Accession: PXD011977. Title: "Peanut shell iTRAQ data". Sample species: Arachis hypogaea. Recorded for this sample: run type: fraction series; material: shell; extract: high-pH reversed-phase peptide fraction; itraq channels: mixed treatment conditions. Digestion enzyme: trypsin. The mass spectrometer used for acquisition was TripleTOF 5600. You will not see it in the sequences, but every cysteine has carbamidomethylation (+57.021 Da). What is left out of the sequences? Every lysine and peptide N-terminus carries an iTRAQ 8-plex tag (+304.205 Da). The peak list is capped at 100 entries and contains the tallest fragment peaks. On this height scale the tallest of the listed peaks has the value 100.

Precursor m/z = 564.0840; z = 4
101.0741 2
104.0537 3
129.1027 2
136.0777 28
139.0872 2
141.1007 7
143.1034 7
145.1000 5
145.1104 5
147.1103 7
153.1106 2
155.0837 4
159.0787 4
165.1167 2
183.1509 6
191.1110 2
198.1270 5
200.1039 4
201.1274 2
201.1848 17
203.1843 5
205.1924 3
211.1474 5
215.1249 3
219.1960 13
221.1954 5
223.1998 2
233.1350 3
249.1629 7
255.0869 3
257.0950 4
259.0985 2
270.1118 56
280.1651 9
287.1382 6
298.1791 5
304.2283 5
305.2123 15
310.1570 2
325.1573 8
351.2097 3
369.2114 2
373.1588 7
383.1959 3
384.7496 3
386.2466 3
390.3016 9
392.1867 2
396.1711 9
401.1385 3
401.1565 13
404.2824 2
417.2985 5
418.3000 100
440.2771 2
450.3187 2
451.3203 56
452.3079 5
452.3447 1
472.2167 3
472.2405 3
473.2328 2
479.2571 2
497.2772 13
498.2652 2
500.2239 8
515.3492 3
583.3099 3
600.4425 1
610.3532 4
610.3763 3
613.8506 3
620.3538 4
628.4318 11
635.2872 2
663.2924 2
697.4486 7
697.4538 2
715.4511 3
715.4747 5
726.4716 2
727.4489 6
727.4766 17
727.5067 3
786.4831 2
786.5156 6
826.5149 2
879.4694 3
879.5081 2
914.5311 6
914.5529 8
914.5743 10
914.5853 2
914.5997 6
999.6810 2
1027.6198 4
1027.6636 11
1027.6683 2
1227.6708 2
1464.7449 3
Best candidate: IPLSAQLPGDMVYIK
Match confidence: confident, 99%
Mods: only the fixed ones; Molecular formula: C90[13C]14H173N23[15N]2O27S; Calculated monoisotopic mass: 2252.3064 Da; Mass error: +0.2 ppm; Bond coverage: 9 of 14; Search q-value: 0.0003
Identified fragments: 451.32 = y1, 727.48 = y3, 613.85 = y8^2, 418.30 = b1, 515.35 = b2, 628.43 = b3, 715.47 = b4, 786.52 = b5, 914.55 = b6, 1027.66 = b7, 697.45 = b4-18, 390.30 = a1, 600.44 = a3, 270.11 = int. PGD, 287.14 = int. SAQ, 298.18 = int. PLS, 383.20 = int. LPGD, 497.28 = int. PLSAQ, 500.22 = int. PGDMV, 663.29 = int. PGDMVY, 104.05 = M immonium, 136.08 = Y immonium